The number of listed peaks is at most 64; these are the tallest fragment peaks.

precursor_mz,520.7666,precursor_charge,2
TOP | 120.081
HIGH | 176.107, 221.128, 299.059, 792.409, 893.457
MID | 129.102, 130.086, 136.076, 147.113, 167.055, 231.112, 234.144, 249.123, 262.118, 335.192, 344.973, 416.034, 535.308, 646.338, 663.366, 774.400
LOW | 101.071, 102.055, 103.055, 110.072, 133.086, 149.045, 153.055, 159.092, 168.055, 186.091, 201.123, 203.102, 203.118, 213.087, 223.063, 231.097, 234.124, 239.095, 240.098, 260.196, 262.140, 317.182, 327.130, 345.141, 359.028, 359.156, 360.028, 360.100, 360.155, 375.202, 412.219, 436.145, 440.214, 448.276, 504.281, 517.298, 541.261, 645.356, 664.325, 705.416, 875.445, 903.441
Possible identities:
1) FTEQSLTSK [firm]
PTMs: none
Elemental formula: C45H73N11O17
Error: +0.1 ppm
Bonds covered: 8 of 8
Species: Synechocystis sp.
Order not shown by the fragments: none
Annotated peaks: 147.113 = y1, 234.144 = y2, 335.192 = y3, 448.276 = y4, 535.308 = y5, 663.366 = y6, 792.409 = y7, 893.457 = y8, 249.123 = b2, 129.102 = y1-H2O, 130.086 = y1-NH3, 317.182 = y3-H2O, 517.298 = y5-H2O, 645.356 = y6-H2O, 646.338 = y6-NH3, 774.400 = y7-H2O, 875.445 = y8-H2O, 231.112 = b2-H2O, 360.155 = b3-H2O, 221.128 = a2, 201.123 = SL internal, 203.102 = TE-CO internal, 213.087 = TE-H2O internal, 231.097 = TE internal, 327.130 = EQS-H2O internal, 345.141 = EQS internal, 359.156 = TEQ internal, 101.071 = imm Q, 102.055 = imm E, 120.081 = imm F

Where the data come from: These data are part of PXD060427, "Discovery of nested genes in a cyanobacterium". Sample: Synechocystis sp. PCC 6803. High-density culture, rhamnose induction 24 h, bead lysis, DDM solubilisation, anti-FLAG M2 co-IP, FLAG peptide elution; Lys-C/trypsin digestion, StageTip cleanup; EASY-nLC 1200 C18 36 min gradient, Q Exactive HF DDA top7 HCD. Conditions of this sample: strain: PCC 6803 wild type; material: cells; genotype: wild type carrying rhamnose-inducible FLAG-tagged protein plasmid; medium: CD medium, high-density cultivation; time: 24 h after rhamnose induction; extract: anti-FLAG co-immunoprecipitation eluate. Protease for the digest: trypsin. Instrument of acquisition: Q Exactive HF. Fragment peaks have been charge-reduced to 1+ wherever their charge could be determined.